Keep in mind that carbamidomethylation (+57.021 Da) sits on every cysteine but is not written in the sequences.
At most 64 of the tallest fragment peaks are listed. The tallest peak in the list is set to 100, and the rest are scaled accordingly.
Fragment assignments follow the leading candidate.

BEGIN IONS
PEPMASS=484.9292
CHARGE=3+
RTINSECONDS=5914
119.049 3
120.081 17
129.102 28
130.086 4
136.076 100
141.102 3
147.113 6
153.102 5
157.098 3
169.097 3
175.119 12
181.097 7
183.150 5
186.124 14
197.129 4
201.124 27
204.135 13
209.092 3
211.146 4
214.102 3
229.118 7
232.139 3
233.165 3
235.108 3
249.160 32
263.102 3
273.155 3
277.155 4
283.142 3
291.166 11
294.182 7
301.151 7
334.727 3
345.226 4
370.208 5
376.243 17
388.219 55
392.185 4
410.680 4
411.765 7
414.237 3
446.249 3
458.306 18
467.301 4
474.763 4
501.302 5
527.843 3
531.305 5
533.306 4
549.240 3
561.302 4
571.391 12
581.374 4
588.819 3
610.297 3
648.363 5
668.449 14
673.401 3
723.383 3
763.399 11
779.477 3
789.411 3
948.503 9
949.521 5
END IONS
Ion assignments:
* 136.076 = immonium Y
* 388.219 = y4
* 249.160 = a2
* 129.102 = y1-H2O
* 201.124 = internal LD-CO
* 120.081 = immonium F
* 186.124 = y2-H2O
* 204.135 = y2
* 291.166 = y3
* 763.399 = y7
* 948.503 = y9
* 301.151 = internal GKD
* 229.118 = internal LD
* 147.113 = y1
* 370.208 = y4-H2O
* 501.302 = y5
* 648.363 = y6
* 183.150 = internal LP-CO
* 531.305 = y10++
* 277.155 = b2
* 474.763 = y9++
* 392.185 = b3
* 130.086 = y1-NH3
* 211.146 = internal LP
* 446.249 = y8++
* 414.237 = internal DIGK
* 235.108 = internal DF-CO
* 588.819 = y11++
* 263.102 = internal DF
* 273.155 = y3-H2O
Candidates, best first: {"YLDIGKDFLPSGK": "99%"}
PTMs: none; Formula: C68H105N15O20; Monoisotopic mass: 1451.7660 Da; Bond coverage: 11 of 12; Source protein: Aldose 1-epimerase (DPMN_086920, A0A9D4KT75); Residues: 205-217; Observed mass: 1451.766 Da; Order taken from the database: Y1-L2

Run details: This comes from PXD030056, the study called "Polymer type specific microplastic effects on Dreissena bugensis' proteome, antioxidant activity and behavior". Organism(s): Dreissena rostriformis bugensis. Experimental condition: material: digestive gland. Digestion protease: trypsin. The instrument used was Q Exactive HF-X.